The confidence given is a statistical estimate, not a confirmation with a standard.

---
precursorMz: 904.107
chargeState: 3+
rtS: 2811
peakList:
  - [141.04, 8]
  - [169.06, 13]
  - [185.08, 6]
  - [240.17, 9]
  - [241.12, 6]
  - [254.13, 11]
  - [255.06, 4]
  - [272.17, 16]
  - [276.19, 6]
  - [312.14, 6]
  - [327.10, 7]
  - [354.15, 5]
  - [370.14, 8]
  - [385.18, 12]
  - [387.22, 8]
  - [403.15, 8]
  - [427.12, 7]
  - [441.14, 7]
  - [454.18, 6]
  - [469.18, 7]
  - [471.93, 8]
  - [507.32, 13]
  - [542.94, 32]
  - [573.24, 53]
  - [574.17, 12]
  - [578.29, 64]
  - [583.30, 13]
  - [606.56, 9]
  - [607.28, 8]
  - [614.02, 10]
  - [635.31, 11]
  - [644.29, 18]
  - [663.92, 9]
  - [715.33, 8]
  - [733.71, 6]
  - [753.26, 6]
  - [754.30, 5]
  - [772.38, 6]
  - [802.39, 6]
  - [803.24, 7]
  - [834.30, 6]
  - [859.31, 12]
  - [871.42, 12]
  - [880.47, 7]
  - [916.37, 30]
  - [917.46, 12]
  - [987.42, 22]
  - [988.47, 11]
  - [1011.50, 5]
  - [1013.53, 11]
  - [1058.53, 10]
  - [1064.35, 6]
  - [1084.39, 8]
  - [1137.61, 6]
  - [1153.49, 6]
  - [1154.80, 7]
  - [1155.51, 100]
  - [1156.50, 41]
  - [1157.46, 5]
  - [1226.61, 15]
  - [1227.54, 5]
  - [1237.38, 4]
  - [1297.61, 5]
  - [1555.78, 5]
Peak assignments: {"276.19": "y(2) +EK", "573.24": "y(5) +PAE", "715.33": "y(7) +AA", "802.39": "y(8) +S", "859.31": "y(9) +G", "916.37": "y(10) +G", "987.42": "y(11) +A", "1058.53": "y(12) +A", "1226.61": "y(14) +AP", "614.02": "y(14)++", "1297.61": "y(15) +A", "1154.80": "y(29)++", "185.08": "b(2) +LA", "272.17": "b(3) +S", "403.15": "b(4) +M", "772.38": "b(9)", "871.42": "b(10) +V", "471.93": "b(11)++ +A", "1013.53": "b(12) +A", "507.32": "b(12)++", "1084.39": "b(13) +A", "542.94": "b(13)++", "635.31": "b(16)++ +AGG", "663.92": "b(17)++ +G", "1153.49": "b(30)++", "387.22": "y(3)-H2O", "254.13": "b(3)-H2O", "385.18": "b(4)-H2O", "578.29": "y(13)++ or b(14)++", "644.29": "y(6) or b(7)", "1155.51": "y(13) or b(14)", "574.17": "y(5) 13C", "917.46": "y(10) 13C", "988.47": "y(11) 13C", "1227.54": "y(14) 13C"}
Suggested sequence: LASMPSGGAVAAAAGGGSAAPAAGGSAAPAEEK - 99%
Monoisotopic mass: 2709.3028 Da
Share of listed intensity explained: 71%
Cleavages seen: 21 of 32
From protein: Large ribosomal subunit protein P2 (rplp2.S, Q6GQC6)
Position in protein: 62-94
Organism: Xenopus laevis
Neutral mass: 2709.299 Da

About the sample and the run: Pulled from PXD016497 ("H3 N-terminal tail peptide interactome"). The sample material stems from Xenopus laevis. Sample details: material: egg extract; extract: biotinylated H3.3 N-terminal tail peptide pull-down, streptavidin beads. The peptides result from digestion with trypsin. Data were collected with HCD fragmentation on Orbitrap Fusion. Fragment tolerance: 0.5 m/z.